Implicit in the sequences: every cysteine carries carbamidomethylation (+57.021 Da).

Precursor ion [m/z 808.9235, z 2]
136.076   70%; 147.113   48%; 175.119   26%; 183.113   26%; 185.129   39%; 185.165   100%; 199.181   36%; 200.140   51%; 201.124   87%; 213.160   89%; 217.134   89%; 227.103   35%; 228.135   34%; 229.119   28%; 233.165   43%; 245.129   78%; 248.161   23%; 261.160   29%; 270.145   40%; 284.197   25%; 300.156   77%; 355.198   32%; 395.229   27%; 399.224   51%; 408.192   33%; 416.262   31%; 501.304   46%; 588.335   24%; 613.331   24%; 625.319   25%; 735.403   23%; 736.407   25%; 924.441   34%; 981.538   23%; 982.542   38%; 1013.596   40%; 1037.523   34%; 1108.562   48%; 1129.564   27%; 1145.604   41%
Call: EVPFYFVFSPEKK
Reliability: 99%
Mods: none; Formula: C81H113N15O20; Precursor error: +2.4 ppm; Intensity explained: 24%; Cleavages seen: 6 of 12; Protein match: AlgX/AlgJ SGNH hydrolase-like domain-containing protein (HMPREF0397_1937, D5RFF2); Neutral mass: 1615.832 Da
Peak annotations: immonium Y at 136.076; y1 at 147.113; a2 at 201.124; b2 at 229.119; int PEK at 355.198; int PFY at 408.192; y4 at 501.304; y5 at 588.335; y6 at 735.403; y8 at 981.538

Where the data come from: Biological source: Fusobacterium nucleatum subsp. nucleatum ATCC 23726. Recorded for this sample: strain: ATCC 23726; material: cells; genome: NZ_CP028109.1. The peptides come from proteins digested with trypsin. Setup: Orbitrap Fusion, HCD.